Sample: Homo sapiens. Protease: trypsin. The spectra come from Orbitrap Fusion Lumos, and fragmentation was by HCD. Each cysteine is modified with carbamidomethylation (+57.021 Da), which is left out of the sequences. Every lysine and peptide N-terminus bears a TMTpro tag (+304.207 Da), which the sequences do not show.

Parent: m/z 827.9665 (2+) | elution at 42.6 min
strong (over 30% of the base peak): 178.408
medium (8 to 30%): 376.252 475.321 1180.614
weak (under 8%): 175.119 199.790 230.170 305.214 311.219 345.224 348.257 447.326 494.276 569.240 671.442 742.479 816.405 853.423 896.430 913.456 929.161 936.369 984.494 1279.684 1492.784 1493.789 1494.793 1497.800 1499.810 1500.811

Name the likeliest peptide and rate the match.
{"AVPVAPPVCDVAR": 0.99}

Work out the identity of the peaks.
y11	1180.614
b1	376.252
b2	475.321
y8	913.456
y12	1279.684
y3	345.224
b5	742.479
y9	984.494
a2	447.326
y8-NH3	896.430
b4	671.442
a1	348.257
y1	175.119
cleaved tag	305.214
y7	816.405
PPVCD internal	569.240

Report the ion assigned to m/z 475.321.
The ion observed at m/z 475.321 is b2. It represents the first 2 residues (AV), charge 1+.

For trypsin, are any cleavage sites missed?
Zero.